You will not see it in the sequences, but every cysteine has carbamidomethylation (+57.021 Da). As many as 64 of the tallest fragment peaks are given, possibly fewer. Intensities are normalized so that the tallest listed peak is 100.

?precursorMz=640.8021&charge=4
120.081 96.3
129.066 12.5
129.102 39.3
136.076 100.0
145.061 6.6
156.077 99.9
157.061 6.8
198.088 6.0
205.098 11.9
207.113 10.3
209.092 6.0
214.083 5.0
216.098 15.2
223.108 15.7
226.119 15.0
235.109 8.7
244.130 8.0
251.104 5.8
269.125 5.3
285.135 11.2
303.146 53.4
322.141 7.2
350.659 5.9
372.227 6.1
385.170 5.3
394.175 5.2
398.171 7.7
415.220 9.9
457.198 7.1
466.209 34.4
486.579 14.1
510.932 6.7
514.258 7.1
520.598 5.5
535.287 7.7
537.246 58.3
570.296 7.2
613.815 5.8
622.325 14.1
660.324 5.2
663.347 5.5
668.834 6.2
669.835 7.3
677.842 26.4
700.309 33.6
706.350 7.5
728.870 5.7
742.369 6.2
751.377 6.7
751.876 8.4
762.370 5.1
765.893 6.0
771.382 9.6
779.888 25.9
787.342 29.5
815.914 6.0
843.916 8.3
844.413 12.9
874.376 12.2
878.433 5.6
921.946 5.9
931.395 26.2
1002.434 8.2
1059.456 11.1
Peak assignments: 120.081 is imm(F), 129.066 is int. GA, 136.076 is imm(Y), 145.061 is int. GS, 156.077 is y1, 198.088 is int. SQ-H2O, 205.098 is int. FG, 207.113 is int. YA-CO, 216.098 is int. SQ, 223.108 is int. SY-CO, 226.119 is b2-H2O, 235.109 is int. YA, 244.130 is b2, 251.104 is int. SY, 269.125 is y4 2+, 285.135 is y2-H2O, 303.146 is y2, 322.141 is int. YAS, 350.659 is y5 2+, 372.227 is b3, 385.170 is y6-H2O 2+, 394.175 is y6 2+, 398.171 is int. YAY, 457.198 is y8-H2O 2+, 466.209 is y3, 535.287 is b4, 537.246 is y4, 570.296 is b9 2+, 613.815 is b10 2+, 663.347 is b5, 668.834 is b11-H2O 2+, 677.842 is b11 2+, 700.309 is y5, 742.369 is b12-H2O 2+, 751.377 is b12 2+, 751.876 is b12 2+ M+1, 779.888 is b13 2+, 787.342 is y6, 843.916 is b15 2+, 844.413 is b15 2+ M+1, 874.376 is y7, 878.433 is b16-H2O 2+, 921.946 is b17-H2O 2+, 931.395 is y8, 1002.434 is y9, 1059.456 is y10
Potential peptides:
#1 DKKYQNKYASQFGAGSSYAYFH: secure
PTMs: none; Formula: C118H162N30O35; Theoretical neutral mass: 2559.1819 Da; Precursor mass error: -1.0 ppm; Protein match: Eukaryotic translation initiation factor 3 subunit D (LOC113492047, A0A7E5VA16); Protein's organism: Trichoplusia ni; Measured neutral mass: 2559.179 Da

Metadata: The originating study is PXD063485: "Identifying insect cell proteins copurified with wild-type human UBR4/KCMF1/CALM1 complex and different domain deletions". The specimen is from Trichoplusia ni. Sample details: strain: High Five cells; material: purified recombinant human UBR4/KCMF1/CALM1 complex with copurified insect proteins; extract: HisTrap affinity and size-exclusion purification. Proteins were digested with Asp-N. Instrument: Orbitrap Exploris 480; fragmentation: HCD.